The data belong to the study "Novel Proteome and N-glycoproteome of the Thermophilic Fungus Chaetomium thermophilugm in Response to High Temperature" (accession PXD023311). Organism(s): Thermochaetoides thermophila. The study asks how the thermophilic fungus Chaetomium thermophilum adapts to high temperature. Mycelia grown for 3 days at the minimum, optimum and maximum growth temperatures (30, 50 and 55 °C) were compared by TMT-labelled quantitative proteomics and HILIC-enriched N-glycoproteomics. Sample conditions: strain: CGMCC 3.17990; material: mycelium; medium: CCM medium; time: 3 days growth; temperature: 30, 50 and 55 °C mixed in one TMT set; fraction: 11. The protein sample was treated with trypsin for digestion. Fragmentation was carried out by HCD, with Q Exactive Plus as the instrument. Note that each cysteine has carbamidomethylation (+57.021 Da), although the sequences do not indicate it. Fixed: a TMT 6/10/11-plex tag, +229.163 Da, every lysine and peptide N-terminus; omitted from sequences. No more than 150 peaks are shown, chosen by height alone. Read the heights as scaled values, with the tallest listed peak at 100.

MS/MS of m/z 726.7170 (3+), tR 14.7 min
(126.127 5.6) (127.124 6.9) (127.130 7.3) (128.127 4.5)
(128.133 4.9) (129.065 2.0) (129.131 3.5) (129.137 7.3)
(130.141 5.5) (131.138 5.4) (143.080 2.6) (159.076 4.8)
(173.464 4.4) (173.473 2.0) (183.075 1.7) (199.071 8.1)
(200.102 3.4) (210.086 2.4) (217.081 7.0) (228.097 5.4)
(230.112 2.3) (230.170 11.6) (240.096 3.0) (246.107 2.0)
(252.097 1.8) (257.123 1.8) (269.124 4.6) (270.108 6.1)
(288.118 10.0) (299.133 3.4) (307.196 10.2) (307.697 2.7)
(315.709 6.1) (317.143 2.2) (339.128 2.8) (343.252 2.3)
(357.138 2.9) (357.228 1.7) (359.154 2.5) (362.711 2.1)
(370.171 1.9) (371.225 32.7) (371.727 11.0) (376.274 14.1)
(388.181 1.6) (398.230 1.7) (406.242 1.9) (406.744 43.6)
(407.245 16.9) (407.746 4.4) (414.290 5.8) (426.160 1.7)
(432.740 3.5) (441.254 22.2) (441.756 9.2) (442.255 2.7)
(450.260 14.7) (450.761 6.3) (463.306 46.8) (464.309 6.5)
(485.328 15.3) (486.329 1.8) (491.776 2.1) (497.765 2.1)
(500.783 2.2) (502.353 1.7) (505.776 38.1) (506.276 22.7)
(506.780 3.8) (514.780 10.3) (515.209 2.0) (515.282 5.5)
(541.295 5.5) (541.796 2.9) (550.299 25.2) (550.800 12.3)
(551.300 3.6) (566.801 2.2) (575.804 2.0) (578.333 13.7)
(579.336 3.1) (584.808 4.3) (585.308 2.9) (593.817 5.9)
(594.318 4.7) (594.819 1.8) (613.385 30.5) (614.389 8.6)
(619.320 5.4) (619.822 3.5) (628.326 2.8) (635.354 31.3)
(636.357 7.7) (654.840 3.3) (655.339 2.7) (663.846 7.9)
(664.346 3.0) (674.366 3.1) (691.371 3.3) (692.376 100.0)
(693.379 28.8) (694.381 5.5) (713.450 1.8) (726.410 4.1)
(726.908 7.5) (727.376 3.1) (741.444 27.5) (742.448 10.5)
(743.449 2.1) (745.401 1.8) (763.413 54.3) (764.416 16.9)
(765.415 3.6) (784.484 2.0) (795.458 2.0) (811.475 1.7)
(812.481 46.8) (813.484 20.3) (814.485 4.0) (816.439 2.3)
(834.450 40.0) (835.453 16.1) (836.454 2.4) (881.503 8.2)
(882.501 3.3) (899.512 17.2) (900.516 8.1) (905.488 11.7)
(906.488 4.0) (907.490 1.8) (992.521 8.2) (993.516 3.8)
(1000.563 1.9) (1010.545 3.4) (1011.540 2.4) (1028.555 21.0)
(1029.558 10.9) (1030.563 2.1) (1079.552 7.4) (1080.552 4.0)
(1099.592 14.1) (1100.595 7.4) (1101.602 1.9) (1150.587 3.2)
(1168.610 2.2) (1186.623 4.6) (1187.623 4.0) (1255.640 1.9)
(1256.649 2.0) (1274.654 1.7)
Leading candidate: LAAQQASEASSAAAGGDSK (secure, 99%)
PTMs: only the fixed ones
Matched intensity: 66%
Backbone bonds with an ion: 18 of 18
From protein: HTH La-type RNA-binding domain-containing protein (CTHT_0009940, G0S0G5)
Neutral mass: 2177.129 Da
Order not shown by the fragments: none
Fragment annotation: 376.274 y1 | 463.306 y2 | 578.333 y3 | 635.354 y4 | 692.376 y5 | 763.413 y6 | 834.450 y7 | 905.488 y8 | 992.521 y9 | 1079.552 y10 | 1150.587 y11 | 343.252 b1 | 414.290 b2 | 485.328 b3 | 613.385 b4 | 741.444 b5 | 812.481 b6 | 899.512 b7 | 1028.555 b8 | 1099.592 b9 | 1186.623 b10 | 674.366 y5-H2O | 745.401 y6-H2O | 816.439 y7-H2O | 795.458 b6-NH3 | 881.503 b7-H2O | 1010.545 b8-H2O | 1168.610 b10-H2O | 1255.640 b11-H2O | 713.450 a5 | 784.484 a6 | 1000.563 a8 | 129.065 int. AG | 143.080 int. AA | 159.076 int. AS | 199.071 int. SE-H2O | 200.102 int. AQ | 217.081 int. SE | 228.097 int. ASS-H2O | 230.112 int. SAA | 246.107 int. ASS | 257.123 int. QQ | 270.108 int. ASE-H2O | 288.118 int. ASE | 317.143 int. ASSA | 359.154 int. ASEA | 230.170 tag ion | 126.127 reporter ion | 127.124 reporter ion | 127.130 reporter ion | 128.127 reporter ion | 128.133 reporter ion | 129.131 reporter ion | 129.137 reporter ion | 130.141 reporter ion | 131.138 reporter ion | 464.309 y2 isotope | 486.329 b3 isotope | 579.336 y3 isotope | 614.389 b4 isotope | 636.357 y4 isotope | 693.379 y5 isotope | 694.381 y5 2nd isotope | 742.448 b5 isotope | 743.449 b5 2nd isotope | 764.416 y6 isotope | 765.415 y6 2nd isotope | 813.484 b6 isotope | 814.485 b6 2nd isotope | 835.453 y7 isotope | 836.454 y7 2nd isotope | 882.501 b7-H2O isotope | 900.516 b7 isotope | 906.488 y8 isotope | 907.490 y8 2nd isotope | 993.516 y9 isotope | 1011.540 b8-H2O isotope | 1029.558 b8 isotope | 1030.563 b8 2nd isotope | 1080.552 y10 isotope | 1100.595 b9 isotope | 1101.602 b9 2nd isotope | 1187.623 b10 isotope | 1256.649 b11-H2O isotope